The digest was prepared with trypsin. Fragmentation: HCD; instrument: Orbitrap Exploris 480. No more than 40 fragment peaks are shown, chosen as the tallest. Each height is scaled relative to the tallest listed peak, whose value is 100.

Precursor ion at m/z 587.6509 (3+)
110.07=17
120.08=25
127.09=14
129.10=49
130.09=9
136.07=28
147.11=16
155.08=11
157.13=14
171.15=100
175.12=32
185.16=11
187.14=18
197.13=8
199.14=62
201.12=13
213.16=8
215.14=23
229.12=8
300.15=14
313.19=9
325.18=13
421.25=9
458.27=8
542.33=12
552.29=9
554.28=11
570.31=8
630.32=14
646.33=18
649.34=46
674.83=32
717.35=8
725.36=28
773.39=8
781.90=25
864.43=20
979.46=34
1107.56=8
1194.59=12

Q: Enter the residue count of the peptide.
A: Residue count: 16.

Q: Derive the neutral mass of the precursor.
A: From (m/z − 1.00728) × 3 we get 1759.931 Da.

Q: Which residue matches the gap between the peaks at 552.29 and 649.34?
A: The gap equals 97.05 and corresponds to proline (P), which has a residue mass of 97.05.

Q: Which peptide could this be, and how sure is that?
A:
  VVLTGPSKDNTPMFVR, 0.99

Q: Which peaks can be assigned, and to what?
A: immonium F at 120.08 | internal-GP-CO at 127.09 | internal-GP at 155.08 | a2 at 171.15 | y1 at 175.12 | internal-VL-CO at 185.16 | internal-LT-CO at 187.14 | internal-LT-H2O at 197.13 | b2 at 199.14 | internal-VL at 213.16 | internal-LT at 215.14 | internal-PSK at 313.19 | y3 at 421.25 | y4 at 552.29 | y9 2+ at 554.28 | y11 2+ at 646.33 | y5 at 649.34 | y12 2+ at 674.83 | y13 2+ at 725.36 | y14-NH3 2+ at 773.39 | y14 2+ at 781.90 | y7 at 864.43 | y8 at 979.46 | y9 at 1107.56 | y10 at 1194.59

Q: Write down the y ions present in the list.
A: y1, y3, y4, y5, y7, y8, y9, y10, y11, y12, y13 and y14.

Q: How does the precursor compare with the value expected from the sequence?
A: The calculated m/z equals 587.6503; accordingly, the error equals +1.0 ppm.

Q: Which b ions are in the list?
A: b2.